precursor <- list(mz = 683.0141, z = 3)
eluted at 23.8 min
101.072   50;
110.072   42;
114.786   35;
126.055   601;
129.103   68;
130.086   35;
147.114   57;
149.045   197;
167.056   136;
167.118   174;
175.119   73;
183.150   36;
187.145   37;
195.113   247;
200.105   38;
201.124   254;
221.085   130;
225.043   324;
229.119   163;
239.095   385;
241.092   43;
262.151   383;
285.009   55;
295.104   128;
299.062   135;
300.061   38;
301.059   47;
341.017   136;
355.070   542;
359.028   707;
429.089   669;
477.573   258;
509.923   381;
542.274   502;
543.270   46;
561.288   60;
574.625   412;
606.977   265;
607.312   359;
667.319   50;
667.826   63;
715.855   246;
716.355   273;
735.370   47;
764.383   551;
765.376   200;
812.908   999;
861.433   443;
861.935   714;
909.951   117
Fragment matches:
y1 +R	175.12
y2 +S	262.15
y10++	561.29
y13++ +PPD	715.86
y14++ +P	764.38
y15++ +P	812.91
y16++ +P	861.43
y16+++	574.63
y17++ +P	909.95
y17+++	606.98
b2 +DL	229.12
a2	201.12
y17+++ isotope	607.31
y13++ isotope	716.36
y16++ isotope	861.94
Possible sequences:
1) DLPPPPPPDRPYSVGAESR	very high, 99%
Calculated monoisotopic mass: 2046.0171 Da
Error: +1.7 ppm
Precursor neutral mass: 2046.020 Da
Order not fixed by the main ion series: D1-L2, P7-D9, R10-E17

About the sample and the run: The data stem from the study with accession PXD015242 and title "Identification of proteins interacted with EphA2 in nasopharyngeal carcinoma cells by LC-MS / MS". Sample from Homo sapiens. Conditions of this sample: strain: 5-8F nasopharyngeal carcinoma cell line; material: cell lysate; health: nasopharyngeal carcinoma; extract: anti-EphA2 co-immunoprecipitate, SDS-PAGE in-gel tryptic digest. Digestion of the proteins employed trypsin. Instrument: Q Exactive (fragmentation by HCD).